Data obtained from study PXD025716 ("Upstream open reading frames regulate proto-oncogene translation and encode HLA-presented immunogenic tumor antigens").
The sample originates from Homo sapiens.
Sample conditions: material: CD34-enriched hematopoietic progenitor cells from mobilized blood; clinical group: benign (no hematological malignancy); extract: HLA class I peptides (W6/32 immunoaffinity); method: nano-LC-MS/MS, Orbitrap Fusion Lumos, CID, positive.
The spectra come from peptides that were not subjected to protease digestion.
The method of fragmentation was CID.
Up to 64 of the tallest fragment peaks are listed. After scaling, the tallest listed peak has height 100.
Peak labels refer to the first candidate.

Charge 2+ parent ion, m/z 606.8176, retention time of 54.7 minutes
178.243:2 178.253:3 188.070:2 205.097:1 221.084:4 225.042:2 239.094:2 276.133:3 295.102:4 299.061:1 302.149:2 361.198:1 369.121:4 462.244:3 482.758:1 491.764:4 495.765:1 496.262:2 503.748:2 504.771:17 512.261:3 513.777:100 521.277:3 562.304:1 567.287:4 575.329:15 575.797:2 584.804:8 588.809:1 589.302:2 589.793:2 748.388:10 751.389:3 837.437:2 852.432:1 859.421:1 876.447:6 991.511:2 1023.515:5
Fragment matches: 205.097: y1; 361.198: y2; 462.244: y3; 751.389: b6; 852.432: b7; 504.771: b8++; 748.388: y5-NH3; 876.447: y6-NH3; 1023.515: y7-NH3; 512.261: y7-NH3++; 302.149: b3-H2O; 991.511: b8-NH3; 495.765: b8-H2O++; 496.262: b8-NH3++
Possible identities:
* ATFQFRTRW (90%)
Molecular formula: C57H81N17O13
Calculated mass: 1211.6200 Da
Mass error: +0.6 ppm
Share of listed intensity explained: 25%
Bond coverage: 3 of 8
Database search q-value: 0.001
Protein match: GPI-anchor transamidase component PIGT (PIGT, Q969N2)
Location: 46-54
Protein's organism: Homo sapiens
Neutral mass: 1211.621 Da